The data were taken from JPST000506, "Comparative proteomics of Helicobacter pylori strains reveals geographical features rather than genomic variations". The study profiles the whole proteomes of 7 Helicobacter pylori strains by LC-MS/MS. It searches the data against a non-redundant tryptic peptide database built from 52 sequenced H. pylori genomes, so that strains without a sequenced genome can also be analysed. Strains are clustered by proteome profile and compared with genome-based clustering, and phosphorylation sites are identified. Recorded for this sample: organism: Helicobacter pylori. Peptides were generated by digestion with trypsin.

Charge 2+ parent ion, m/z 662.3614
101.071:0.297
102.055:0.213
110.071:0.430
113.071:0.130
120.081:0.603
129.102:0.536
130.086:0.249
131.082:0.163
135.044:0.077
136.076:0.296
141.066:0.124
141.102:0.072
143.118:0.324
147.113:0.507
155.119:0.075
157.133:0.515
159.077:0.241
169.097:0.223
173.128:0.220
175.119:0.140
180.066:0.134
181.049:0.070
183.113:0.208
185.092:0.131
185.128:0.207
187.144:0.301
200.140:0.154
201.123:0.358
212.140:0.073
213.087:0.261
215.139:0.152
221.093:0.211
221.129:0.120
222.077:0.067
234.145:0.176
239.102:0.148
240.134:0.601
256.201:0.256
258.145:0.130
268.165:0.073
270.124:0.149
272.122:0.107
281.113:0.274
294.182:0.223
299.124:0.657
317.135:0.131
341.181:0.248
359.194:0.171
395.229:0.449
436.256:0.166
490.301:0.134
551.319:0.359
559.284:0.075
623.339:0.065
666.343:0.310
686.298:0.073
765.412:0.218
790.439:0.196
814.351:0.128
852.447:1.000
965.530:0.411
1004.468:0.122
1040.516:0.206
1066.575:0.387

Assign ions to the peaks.
y1: 147.113
y2: 294.182
y3: 395.229
y5: 551.319
y6: 666.343
y7: 765.412
y8: 852.447
y9: 965.530
y10: 1066.575
b2: 159.077
b3: 258.145
b4: 359.194
y1-H2O: 129.102
y1-NH3: 130.086
b2-H2O: 141.066
b3-H2O: 240.134
b4-H2O: 341.181
a2: 131.082
internal TV-CO: 173.128
internal TV-H2O: 183.113
internal TL-CO: 187.144
internal TV: 201.123
internal TL: 215.139
internal VDG: 272.122
Imm-F: 120.081

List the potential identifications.
GTVTLSVDGVTFK
Confidence in the match: 99%

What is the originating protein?
Protein VdlD (vdlD, P0A0Q7, Helicobacter pylori), residues 65 to 77.

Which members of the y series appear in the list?
y1, y2, y3, y5, y6, y7, y8, y9 and y10.

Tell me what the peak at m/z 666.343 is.
The peak at m/z 666.343 is assigned to y6, which represents the last 6 residues (DGVTFK), charge 1+.